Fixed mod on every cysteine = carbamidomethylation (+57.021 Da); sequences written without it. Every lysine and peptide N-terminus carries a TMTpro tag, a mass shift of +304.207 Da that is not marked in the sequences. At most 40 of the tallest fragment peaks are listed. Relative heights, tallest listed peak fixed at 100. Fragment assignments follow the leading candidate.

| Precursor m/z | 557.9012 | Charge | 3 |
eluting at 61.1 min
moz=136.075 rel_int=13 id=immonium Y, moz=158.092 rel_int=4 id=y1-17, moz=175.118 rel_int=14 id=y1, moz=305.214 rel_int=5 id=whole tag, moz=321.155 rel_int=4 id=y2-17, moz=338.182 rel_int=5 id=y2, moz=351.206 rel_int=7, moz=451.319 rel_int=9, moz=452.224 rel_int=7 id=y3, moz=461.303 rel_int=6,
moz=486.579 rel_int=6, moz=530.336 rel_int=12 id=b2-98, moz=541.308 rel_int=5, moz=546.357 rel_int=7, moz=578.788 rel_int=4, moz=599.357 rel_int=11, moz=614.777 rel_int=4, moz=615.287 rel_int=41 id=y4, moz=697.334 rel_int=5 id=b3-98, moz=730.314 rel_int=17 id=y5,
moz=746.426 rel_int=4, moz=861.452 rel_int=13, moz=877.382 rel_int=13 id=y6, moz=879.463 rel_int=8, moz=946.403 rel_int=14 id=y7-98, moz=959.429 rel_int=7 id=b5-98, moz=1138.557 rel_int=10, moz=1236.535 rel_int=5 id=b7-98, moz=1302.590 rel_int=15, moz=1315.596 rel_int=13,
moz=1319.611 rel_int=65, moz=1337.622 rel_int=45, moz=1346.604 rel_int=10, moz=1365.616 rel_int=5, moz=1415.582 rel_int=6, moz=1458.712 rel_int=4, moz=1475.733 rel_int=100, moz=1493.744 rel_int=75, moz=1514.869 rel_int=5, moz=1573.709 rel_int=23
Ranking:
1. S(ph)RS(ph)FDYNYR, 99%
Mods: phosphorylation on S1 and phosphorylation on S3
Monoisotopic mass: 1670.6816 Da
Precursor mass error: +0.1 ppm
Intensity explained: 26%
Species: Mus musculus
Neutral mass: 1670.682 Da

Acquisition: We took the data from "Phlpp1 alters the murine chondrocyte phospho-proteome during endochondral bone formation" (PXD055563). Sample origin: Mus musculus. Sample conditions: material: chondrocytes; extract: phosphopeptide enriched (Fe-NTA); fraction: 07. The protease here was trypsin. The instrument was Orbitrap Fusion Lumos.